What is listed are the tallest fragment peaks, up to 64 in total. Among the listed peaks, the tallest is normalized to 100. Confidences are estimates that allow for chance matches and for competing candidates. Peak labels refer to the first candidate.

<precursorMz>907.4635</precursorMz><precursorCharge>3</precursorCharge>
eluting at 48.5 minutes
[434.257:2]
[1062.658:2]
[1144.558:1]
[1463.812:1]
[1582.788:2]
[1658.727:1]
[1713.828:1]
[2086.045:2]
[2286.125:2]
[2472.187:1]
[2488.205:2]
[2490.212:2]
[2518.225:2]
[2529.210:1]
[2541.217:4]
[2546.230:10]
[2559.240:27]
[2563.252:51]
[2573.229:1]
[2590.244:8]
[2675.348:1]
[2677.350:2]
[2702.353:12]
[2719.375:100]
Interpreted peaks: y7 (1062.658); b1 (434.257); b13 (1658.727); y11 (1463.812)
Peptide: (tmtpro)-EAEAQAAMEANSEGSLTRPK(tmtpro) + a sodium ion in place of a proton (+21.982 Da) (site open)
Posterior probability: 0.40
Close rivals: anything else, probability 0.60
Measured neutral mass: 2719.369 Da

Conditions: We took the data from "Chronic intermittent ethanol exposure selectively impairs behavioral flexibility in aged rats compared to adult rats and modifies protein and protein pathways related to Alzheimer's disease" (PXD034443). organism=Rattus norvegicus. Sample conditions: material: hippocampus; time: young adult (8 weeks old at start); tmt mix: ethanol gavage and water gavage rats; fraction: 15. The proteins were cleaved with trypsin. Acquired on Q Exactive HF.